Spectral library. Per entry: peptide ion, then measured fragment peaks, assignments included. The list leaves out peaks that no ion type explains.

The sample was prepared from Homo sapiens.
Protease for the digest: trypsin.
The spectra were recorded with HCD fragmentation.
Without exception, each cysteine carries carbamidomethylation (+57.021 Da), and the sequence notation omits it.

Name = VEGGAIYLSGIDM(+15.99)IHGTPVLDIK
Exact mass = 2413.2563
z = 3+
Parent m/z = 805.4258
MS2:
129.102/23 [y1-H2O] 130.086/13 [y1-NH3]
136.075/18 [imm. Y] 147.112/32 [y1]
186.087/17 [int(GGA)] 201.123/87 [a2]
229.118/64 [b2] 242.185/10 [y2-H2O]
249.159/23 [int(IY-CO)] 260.196/100 [y2]
277.154/19 [int(IY)] 286.138/13 [b3]
299.171/22 [int(GGAI)] 315.129/59 [int(EGGA)]
343.161/11 [b4] 375.223/28 [y3]
386.203/31 [a5] 414.197/40 [b5]
425.238/17 [int(PVLD)] 488.306/23 [y4]
499.287/23 [a6] 527.281/20 [b6]
677.853/17 [y12++] 684.428/49 [y6]
762.906/28 [y14++] 830.964/18 [y16-CH4SO++]
842.497/53 [y8] 862.965/59 [y16++]
912.497/37 [y17-CH4SO++] 935.487/12 [y17-H2O++]
944.496/99 [y17++] 969.037/12 [y18-CH4SO++]
969.537/16 [y18-CH4SO++ isotope] 979.554/58 [y9]
1001.037/27 [y18++] 1061.576/14 [y21-CH4SO++]
1092.638/11 [y10] 1093.580/24 [y21++]
1094.079/36 [y21++ isotope] 1290.701/11 [y12-CH4SO]
1354.690/19 [y12] 1611.842/12 [y15]
1629.793/11 [b16]
Assignment confidence: very high, 99%

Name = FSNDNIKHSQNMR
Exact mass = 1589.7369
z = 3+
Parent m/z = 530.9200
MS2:
110.072/2 [imm. H] 120.081/100 [imm. F]
175.119/5 [y1] 207.113/16 [a2]
216.097/6 [int(SQ)] 230.077/10 [int(ND)]
235.108/6 [b2] 344.120/2 [int(NDN)]
386.677/3 [y6++] 431.151/3 [int(SNDN)]
450.726/2 [y7++] 507.274/2 [y8++]
621.798/3 [y10++] 635.294/19 [y5]
670.316/2 [y11-NH3++] 678.821/7 [y11++]
713.823/3 [y12-NH3++] 722.339/14 [y12++]
772.351/27 [y6] 900.446/13 [y7]
Assignment confidence: very high, 99%

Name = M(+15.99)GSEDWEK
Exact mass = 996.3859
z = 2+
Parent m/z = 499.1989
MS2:
129.102/64 [y1-H2O] 130.086/29 [y1-NH3]
141.066/14 [b2-CH4SO] 147.112/93 [y1]
159.091/50 [imm. W] 177.069/14 [a2]
205.064/71 [b2] 258.144/29 [y2-H2O]
276.155/18 [y2] 462.232/100 [y3]
467.199/95 [p-CH4SO++] 577.257/45 [y4]
706.306/27 [y5] 850.367/20 [y7]
Assignment confidence: very high, 99%

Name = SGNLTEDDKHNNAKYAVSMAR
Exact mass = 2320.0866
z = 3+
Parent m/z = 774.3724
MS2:
175.119/6 [y1] 259.105/47 [b3]
344.193/19 [a4] 372.188/9 [b4]
464.230/8 [y4] 473.237/5 [b5]
555.794/5 [y10++] 563.297/9 [y5]
634.337/18 [y6] 699.305/6 [b7-H2O]
745.390/26 [y13++] 762.858/21 [b14++]
763.362/29 [b14++ isotope] 768.369/36 [p-H2O+++]
768.702/100 [p-NH3+++] 797.404/38 [y7]
860.415/24 [y15++] 924.941/49 [y16++]
975.462/93 [y17++] 1032.012/7 [y18++]
Assignment confidence: very high, 99%

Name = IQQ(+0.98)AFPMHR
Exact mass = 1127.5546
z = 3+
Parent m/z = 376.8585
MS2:
110.071/4 [imm. H] 120.081/54 [imm. F]
173.092/6 [int(Q(+0.98)A-CO)] 175.119/19 [y1]
191.117/5 [int(AF-CO)] 201.086/8 [int(Q(+0.98)A)]
201.105/3 [int(PM-CO)] 219.112/1 [int(AF)]
225.123/5 [b2-NH3] 229.100/1 [int(PM)]
230.113/3 [int(QQ(+0.98)-CO)] 242.149/10 [b2]
258.108/5 [int(QQ(+0.98))] 269.105/1 [int(MH)]
270.639/32 [y4++] 294.166/2 [y2-H2O]
295.150/4 [y2-NH3] 312.177/19 [y2]
329.144/5 [int(QQ(+0.98)A)] 344.171/7 [y5++]
348.154/2 [int(Q(+0.98)AF)] 366.159/2 [int(PMH)]
371.190/4 [b3] 379.691/1 [y6++]
426.193/2 [y3-NH3] 442.227/4 [b4]
443.217/22 [y3] 476.215/1 [int(QQ(+0.98)AF)]
523.244/6 [y4-NH3] 540.270/100 [y4]
589.297/1 [b5] 687.338/13 [y5]
758.375/15 [y6] 887.414/2 [y7]
Assignment confidence: very high, 99%

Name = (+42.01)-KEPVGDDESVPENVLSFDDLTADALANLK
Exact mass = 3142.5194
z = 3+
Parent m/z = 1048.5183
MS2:
120.081/15 [imm. F] 129.103/8 [y1-H2O]
130.087/5 [y1-NH3] 147.112/11 [y1]
199.108/24 [b3++] 209.091/5 [int(EP-H2O)]
227.102/48 [int(EP)] 245.077/5 [int(DE)]
254.151/5 [int(PVG)] 260.197/7 [y2]
282.144/12 [b2-H2O] 299.172/13 [int(LAN)]
341.145/100 [int(PEN)] 369.179/7 [int(PVGD)]
374.239/31 [y3] 440.214/61 [int(VPEN)]
445.276/37 [y4] 484.204/7 [int(PVGDD)]
553.299/16 [b5] 558.364/18 [y5]
613.245/7 [int(PVGDDE)] 629.395/40 [y6]
744.421/27 [y7] 765.337/6 [b7-H2O]
815.455/30 [y8] 916.509/51 [y9]
1029.594/19 [y10] 1144.618/20 [y11]
1259.643/32 [y12] 1406.713/22 [y13]
1493.746/33 [y14] 1606.835/12 [y15]
Assignment confidence: very high, 99%